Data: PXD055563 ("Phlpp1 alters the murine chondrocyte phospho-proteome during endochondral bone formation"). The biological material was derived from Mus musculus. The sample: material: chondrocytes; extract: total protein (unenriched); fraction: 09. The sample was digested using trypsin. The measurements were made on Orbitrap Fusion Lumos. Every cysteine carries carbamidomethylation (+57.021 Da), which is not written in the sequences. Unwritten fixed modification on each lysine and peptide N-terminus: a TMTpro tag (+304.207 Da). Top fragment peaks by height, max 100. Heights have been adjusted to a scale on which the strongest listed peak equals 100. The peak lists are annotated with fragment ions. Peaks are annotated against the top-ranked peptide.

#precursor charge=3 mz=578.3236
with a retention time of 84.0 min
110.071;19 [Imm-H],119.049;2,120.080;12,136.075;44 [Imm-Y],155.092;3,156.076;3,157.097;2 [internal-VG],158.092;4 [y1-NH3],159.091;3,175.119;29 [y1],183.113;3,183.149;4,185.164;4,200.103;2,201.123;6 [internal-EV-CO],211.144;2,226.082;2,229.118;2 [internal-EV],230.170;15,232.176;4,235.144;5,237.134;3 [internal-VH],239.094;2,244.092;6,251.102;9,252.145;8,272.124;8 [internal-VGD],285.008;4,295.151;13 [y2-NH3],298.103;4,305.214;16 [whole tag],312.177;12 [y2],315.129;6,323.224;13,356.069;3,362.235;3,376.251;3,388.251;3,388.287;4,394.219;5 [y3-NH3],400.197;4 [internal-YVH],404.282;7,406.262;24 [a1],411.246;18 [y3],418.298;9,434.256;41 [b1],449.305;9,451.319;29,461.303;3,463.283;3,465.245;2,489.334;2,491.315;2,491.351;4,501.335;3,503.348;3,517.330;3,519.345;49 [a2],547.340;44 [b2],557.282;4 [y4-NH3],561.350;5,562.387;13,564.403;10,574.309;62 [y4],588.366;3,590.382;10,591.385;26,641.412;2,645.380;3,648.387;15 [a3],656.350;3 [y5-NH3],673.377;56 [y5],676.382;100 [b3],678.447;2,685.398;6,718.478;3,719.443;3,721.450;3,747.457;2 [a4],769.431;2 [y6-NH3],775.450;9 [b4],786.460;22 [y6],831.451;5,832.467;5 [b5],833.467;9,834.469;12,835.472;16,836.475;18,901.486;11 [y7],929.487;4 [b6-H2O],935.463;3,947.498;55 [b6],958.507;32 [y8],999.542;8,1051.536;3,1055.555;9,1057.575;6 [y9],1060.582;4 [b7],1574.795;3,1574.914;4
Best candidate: ELEVGDIVYVHR
Match probability: 0.99
Chemical formula: C72[13C]7H126N18[15N]2O23
Share of listed intensity explained: 65%
Backbone bonds with an ion: 11 of 11
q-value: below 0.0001
Residues whose order the peaks leave open: none